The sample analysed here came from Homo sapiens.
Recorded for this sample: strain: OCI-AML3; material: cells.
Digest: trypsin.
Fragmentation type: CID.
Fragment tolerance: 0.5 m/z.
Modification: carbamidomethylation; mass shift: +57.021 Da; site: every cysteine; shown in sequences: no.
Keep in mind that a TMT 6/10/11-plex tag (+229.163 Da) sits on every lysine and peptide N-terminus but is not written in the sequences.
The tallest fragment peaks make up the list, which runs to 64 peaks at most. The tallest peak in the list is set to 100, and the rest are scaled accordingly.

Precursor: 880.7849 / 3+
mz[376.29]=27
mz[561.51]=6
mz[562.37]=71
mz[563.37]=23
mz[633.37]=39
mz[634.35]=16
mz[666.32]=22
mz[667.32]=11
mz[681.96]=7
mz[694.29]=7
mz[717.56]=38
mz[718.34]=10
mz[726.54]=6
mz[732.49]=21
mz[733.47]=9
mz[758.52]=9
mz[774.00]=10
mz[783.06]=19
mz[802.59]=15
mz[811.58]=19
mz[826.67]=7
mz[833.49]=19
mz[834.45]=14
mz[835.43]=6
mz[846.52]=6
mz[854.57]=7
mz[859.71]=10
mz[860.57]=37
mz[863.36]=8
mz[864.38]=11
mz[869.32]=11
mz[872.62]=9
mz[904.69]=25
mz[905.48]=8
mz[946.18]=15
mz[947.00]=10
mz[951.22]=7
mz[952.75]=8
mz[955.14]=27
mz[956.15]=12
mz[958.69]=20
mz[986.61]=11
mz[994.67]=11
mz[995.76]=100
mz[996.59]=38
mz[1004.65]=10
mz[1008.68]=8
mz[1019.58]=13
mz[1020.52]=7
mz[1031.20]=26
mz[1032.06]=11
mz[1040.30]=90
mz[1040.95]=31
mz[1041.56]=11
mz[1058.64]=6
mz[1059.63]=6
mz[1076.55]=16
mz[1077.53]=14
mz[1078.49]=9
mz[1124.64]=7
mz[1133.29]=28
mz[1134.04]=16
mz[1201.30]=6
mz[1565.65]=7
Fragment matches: 376.29 [y_1 +K], 562.37 [y_2 +W], 633.37 [y_3 +A], 732.49 [y_4 +V], 833.49 [y_5 +T], 1019.58 [y_6 +W], 1076.55 [y_7 +G], 666.32 [b_4], 726.54 [b_13^2], 783.06 [b_14^2 +L], 811.58 [b_15^2 +G], 904.69 [b_16^2 +W], 955.14 [b_17^2 +T], 1004.65 [b_18^2 +V], 1040.30 [b_19^2 +A], 1133.29 [b_20^2 +W], 717.56 [b_13-18^2], 774.00 [b_14-18^2], 802.59 [b_15-18^2], 946.18 [b_17-18^2], 995.76 [b_18-18^2], 1031.20 [b_19-18^2], 563.37 [y_2 isotope], 634.35 [y_3 isotope], 667.32 [b_4 isotope], 733.47 [y_4 isotope], 1020.52 [y_6 isotope]
Best candidate: YDSAPAT(fo)DGSGTALGWTVAWK, about even; YDSAPATDGS(fo)GTALGWTVAWK, less likely; YDSAPATDGSGT(fo)ALGWTVAWK, less likely; YDS(fo)APATDGSGTALGWTVAWK, less likely
Taxon: Streptomyces avidinii